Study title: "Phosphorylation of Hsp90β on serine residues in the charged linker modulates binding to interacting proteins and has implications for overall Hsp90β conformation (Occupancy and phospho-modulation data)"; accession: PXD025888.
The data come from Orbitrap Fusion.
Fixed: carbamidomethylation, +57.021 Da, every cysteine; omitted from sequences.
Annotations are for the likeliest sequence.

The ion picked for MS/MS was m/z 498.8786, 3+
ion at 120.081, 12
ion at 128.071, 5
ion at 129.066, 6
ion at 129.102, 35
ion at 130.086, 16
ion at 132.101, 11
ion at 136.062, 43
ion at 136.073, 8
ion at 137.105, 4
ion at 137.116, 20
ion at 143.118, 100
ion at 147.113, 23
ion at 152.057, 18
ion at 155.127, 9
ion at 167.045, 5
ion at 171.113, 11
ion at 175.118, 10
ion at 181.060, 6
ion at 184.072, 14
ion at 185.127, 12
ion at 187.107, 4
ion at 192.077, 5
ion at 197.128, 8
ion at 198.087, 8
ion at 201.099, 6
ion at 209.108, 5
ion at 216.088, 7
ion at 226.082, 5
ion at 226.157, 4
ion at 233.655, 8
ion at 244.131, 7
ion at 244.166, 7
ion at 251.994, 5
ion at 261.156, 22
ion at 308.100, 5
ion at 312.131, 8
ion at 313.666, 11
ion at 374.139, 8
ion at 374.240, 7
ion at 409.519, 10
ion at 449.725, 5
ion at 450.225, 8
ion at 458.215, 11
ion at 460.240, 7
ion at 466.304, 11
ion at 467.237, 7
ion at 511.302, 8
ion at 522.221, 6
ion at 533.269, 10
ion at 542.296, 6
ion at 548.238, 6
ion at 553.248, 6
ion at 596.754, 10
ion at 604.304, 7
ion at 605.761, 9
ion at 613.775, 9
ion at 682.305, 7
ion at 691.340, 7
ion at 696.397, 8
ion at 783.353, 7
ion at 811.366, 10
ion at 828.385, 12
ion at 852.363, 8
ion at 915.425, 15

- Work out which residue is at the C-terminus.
  K, that is, lysine.

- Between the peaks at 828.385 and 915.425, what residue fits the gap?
  The observed gap, 87.040, agrees with the residue mass of serine (S), 87.032.

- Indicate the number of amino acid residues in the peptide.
  Length: 13 residues.

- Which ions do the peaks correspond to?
  129.10 (y1-H2O), 130.09 (y1-NH3), 143.12 (a2), 147.11 (y1), 171.11 (b2), 244.13 (y2-NH3), 261.16 (y2), 313.67 (y5(2+)), 374.24 (y3), 458.22 (y8(2+)), 511.30 (y4), 613.78 (y11-H3PO4(2+)), 811.37 (y7-NH3), 828.39 (y7), 915.43 (y8)

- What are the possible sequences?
  GLNS[+79.9663]QSSDDHLNK
Estimated probability: 0.98
Could also be: n/a